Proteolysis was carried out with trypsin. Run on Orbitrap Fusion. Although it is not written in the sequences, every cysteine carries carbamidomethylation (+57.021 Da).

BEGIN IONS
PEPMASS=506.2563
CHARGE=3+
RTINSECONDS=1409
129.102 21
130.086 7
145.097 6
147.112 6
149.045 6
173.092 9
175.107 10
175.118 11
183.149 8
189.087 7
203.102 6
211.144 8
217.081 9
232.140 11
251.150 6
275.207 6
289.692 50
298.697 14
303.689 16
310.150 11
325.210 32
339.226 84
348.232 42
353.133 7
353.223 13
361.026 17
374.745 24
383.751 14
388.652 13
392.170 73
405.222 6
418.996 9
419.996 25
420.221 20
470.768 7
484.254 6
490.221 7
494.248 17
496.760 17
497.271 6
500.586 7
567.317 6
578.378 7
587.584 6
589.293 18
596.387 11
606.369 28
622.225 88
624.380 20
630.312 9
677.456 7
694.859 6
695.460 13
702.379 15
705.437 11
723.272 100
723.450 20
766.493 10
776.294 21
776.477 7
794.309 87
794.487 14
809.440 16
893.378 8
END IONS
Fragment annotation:
- y1 +R, 175.118
- y2 +G, 232.140
- y3 +C, 392.170
- y5 +DD, 622.225
- y6 +T, 723.272
- y7 +A, 794.309
- y8 +V, 893.378
- y11^2 +RPL, 630.312
- b5, 624.380
- b6 +V, 723.450
- b7 +A, 794.487
- y6-H2O^2, 353.133
- y7-H2O, 776.294
- y7-H2O^2, 388.652
- b5-H2O, 606.369
- b5-H2O^2, 303.689
- b6-H2O, 705.437
- b6-H2O^2, 353.223
- b7-H2O, 776.477
- b9-NH3^2, 497.271
- a5, 596.387
- a6, 695.460
- a7, 766.493
- internal-AT-CO, 145.097
- internal-AT, 173.092
- internal-PL-CO, 183.149
- internal-TD-CO, 189.087
- internal-PL, 211.144
- internal-TD, 217.081
Possible identities: {"EKRPLVATDDCGR": "99%"}
Precursor mass error: +0.5 ppm; Backbone bonds with an ion: 8 of 12; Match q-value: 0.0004; Measured neutral mass: 1515.747 Da; Order taken from the database: E1-K2, R3-L5